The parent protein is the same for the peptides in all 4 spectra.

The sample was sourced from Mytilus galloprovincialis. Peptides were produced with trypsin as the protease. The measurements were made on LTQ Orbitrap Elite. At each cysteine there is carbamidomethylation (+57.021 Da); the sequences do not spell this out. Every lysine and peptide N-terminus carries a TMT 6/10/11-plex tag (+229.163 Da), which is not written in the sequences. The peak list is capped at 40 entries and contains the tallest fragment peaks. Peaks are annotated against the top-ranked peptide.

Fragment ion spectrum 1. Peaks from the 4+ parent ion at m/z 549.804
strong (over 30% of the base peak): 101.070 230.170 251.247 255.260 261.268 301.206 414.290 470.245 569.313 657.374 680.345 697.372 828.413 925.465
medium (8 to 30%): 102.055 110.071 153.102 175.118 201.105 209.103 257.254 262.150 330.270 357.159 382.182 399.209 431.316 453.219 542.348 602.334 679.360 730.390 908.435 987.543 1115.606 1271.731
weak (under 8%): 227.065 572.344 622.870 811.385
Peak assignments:
  175.118 y1
  262.150 y2
  399.209 y3
  470.245 y4
  569.313 y5
  697.372 y6
  828.413 y7
  925.465 y8
  301.206 b1
  414.290 b2
  542.348 b3
  657.374 b4
  572.344 b6++
  1271.731 b7
  382.182 y3-NH3
  453.219 y4-NH3
  679.360 y6-H2O
  680.345 y6-NH3
  811.385 y7-NH3
  908.435 y8-NH3
  209.103 internal-AH
  357.159 internal-QPM
  602.334 internal-DKE
  730.390 internal-QDKE
  101.070 imm. Q
  102.055 imm. E
  110.071 imm. H
  230.170 cleaved tag
Candidates, best first:
1) AIQDKEQPMQVAHSR | 0.99

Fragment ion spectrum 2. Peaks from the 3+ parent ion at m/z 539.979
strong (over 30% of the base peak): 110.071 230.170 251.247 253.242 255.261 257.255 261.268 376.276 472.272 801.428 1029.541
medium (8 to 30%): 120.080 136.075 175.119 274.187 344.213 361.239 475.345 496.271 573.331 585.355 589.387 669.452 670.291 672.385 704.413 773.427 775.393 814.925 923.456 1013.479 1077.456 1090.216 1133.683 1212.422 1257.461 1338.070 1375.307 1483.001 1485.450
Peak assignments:
  376.276 y1
  475.345 y2
  589.387 y3
  704.413 y4
  344.213 b1
  472.272 b2
  585.355 b3
  672.385 b4
  801.428 b5
  1029.541 b7
  230.170 cleaved tag
Candidates, best first:
1) NQLSELDNVK | 0.99

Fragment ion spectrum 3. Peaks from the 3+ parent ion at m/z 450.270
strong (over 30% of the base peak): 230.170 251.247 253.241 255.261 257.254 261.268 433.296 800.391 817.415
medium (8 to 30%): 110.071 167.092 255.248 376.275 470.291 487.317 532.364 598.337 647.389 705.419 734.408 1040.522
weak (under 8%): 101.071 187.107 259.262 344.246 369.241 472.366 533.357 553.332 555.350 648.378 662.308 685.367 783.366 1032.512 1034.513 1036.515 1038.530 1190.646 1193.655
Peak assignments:
  376.275 y1
  433.296 y2
  532.364 y3
  647.389 y4
  487.317 b2
  470.291 b2-NH3
  101.071 imm. Q
  230.170 cleaved tag
Candidates, best first:
1) RTQSDVGK | 0.99

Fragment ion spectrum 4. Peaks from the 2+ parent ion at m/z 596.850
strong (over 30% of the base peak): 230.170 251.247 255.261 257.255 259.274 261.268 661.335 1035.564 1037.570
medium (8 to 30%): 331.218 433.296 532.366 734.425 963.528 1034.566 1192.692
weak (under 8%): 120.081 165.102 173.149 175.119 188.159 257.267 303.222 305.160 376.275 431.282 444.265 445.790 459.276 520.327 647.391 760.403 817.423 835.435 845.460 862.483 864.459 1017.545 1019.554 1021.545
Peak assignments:
  376.275 y1
  433.296 y2
  532.366 y3
  647.391 y4
  734.425 y5
  862.483 y6
  331.218 b1
  459.276 b2
  661.335 b4
  760.403 b5
  817.423 b6
  845.460 y6-NH3
  303.222 a1
  431.282 a2
  1192.692 precursor
  230.170 cleaved tag
Candidates, best first:
1) TQSDVGK | 0.99

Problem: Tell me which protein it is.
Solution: Tektin (MGAL_10B026084, A0A8B6GHQ1).

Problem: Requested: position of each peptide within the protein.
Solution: NQLSELDNVK (121-130), RTQSDVGK (189-196), TQSDVGK (190-196), AIQDKEQPMQVAHSR (437-451).

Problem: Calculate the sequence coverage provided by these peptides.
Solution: 33/541 residues (6%).